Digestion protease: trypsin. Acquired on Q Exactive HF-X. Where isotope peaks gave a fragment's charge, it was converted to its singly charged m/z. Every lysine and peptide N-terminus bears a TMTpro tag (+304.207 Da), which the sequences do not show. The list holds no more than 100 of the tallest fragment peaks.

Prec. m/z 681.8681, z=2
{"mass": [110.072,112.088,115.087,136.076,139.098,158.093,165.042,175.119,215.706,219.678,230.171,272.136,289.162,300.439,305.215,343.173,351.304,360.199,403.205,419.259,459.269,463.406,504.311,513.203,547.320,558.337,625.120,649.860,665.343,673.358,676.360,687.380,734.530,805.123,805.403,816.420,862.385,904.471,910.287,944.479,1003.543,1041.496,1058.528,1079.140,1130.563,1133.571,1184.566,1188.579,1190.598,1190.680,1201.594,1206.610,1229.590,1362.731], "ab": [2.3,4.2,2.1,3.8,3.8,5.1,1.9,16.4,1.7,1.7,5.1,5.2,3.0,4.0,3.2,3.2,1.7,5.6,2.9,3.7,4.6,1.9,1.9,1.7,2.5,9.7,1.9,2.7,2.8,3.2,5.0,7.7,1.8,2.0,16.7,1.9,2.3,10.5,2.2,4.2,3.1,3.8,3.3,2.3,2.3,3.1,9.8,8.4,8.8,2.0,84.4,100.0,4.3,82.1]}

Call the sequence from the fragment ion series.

Precursor record: m/z 681.8681 | charge 2+ | neutral mass 1361.722 Da.

In the y series, reading runs from the C-terminus and begins at water plus a proton (19.018):
y1 175.119: +156.101 = R
y 289.162: +114.043 = maybe N, or G + G
y 360.199: +71.037 = A
y 459.269: +99.070 = V
y 558.337: +99.068 = V
y 687.380: +129.043 = E
y 816.420: +129.040 = E
y 944.479: +128.059 = Q
What remains between the final y ion and the whole peptide (MH+)? 418.25 = N with the terminal +304.21

b ladder (N-terminus first), start = proton (1.007):
b1 419.259: +418.252 = N with the terminal +304.21
b2 547.320: +128.061 = Q
b3 676.360: +129.040 = E
b4 805.403: +129.043 = E
b5 904.471: +99.068 = V
b6 1003.543: +99.072 = V

Together the steps give NQEEVVA<gap 114.043>R, with each open stretch written as its mass.

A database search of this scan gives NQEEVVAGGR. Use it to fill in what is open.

GG accounts for the 114.043 gap (calc. 114.043).
Its calculated mass is 1361.722 Da, and the precursor gives 1361.722.

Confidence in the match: 99%
Identified fragments:
- prec+, 1362.731
- b4+, 805.403
- y1+, 175.119
- b5+, 904.471
- y6+, 558.337
- y7+, 687.380
- y4+, 360.199
- y3-NH3+, 272.136
- y1-NH3+, 158.093
- b3+, 676.360
- y5+, 459.269
- y9+, 944.479
- imm(R-NH3), 112.088
- b1+, 419.259
- prec-NH3++, 673.358
- whole tag, 305.215
- y4-NH3+, 343.173
- b6+, 1003.543
- y3+, 289.162
- b2+, 547.320
- y8+, 816.420